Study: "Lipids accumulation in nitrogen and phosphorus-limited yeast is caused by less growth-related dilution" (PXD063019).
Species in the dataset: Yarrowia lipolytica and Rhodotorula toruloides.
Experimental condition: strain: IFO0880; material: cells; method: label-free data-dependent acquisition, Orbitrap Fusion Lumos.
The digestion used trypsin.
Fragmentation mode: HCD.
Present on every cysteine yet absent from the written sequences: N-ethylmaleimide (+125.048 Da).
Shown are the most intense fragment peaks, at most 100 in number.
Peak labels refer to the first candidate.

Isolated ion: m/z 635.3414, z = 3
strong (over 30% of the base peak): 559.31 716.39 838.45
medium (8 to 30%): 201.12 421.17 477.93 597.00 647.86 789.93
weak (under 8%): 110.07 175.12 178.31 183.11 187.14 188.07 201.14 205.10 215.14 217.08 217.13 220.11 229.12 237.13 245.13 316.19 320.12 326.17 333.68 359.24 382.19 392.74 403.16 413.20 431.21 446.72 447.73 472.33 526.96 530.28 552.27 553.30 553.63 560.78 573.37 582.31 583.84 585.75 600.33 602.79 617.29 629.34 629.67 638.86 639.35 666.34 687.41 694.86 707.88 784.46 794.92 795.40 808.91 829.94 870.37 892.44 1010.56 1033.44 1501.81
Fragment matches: 110.07 immonium H, 175.12 y1+, 187.14 int TI-CO, 201.12 a2+, 215.14 int TI, 217.13 int PF-CO, 229.12 b2+, 245.13 int PF, 326.17 b3+, 359.24 y3+, 382.19 int PFH, 392.74 y7++, 447.73 b7++, 472.33 y4+, 526.96 y13+++, 552.27 b9-NH3++, 559.31 y14+++, 560.78 b9++, 573.37 y5+, 583.84 y10++, 597.00 y15+++, 629.34 parent-H2O+++, 629.67 parent-NH3+++, 638.86 y11-H2O++, 639.35 y11-NH3++, 647.86 y11++, 666.34 int PFHQR, 687.41 y6+, 707.88 y12-NH3++, 716.39 y12++, 784.46 y7+, 789.93 y13++, 808.91 b14++, 829.94 y14-NH3++, 838.45 y14++, 1010.56 y9+
Candidate: DLPFHQRPEPNTIALR (0.99)
Mods: none | Elemental formula: C85H134N26O24 | Precursor mass error: -2.1 ppm | Cleavages seen: 14 of 15 | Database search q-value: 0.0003 | From protein: BY PROTMAP: gi|472586158|gb|EMS23686.1| DUF250 domain membrane protein [Rhodosporidium toruloides NP11] gi|647397756|emb|CDR40992.1| RHTO0S05e10528g1_1 [Rhodosporidium toruloides] (FGENESH: predicted gene_12.298, A0A0K3CNN0) | Measured neutral mass: 1903.002 Da | Stretches of unproven order: P8-E9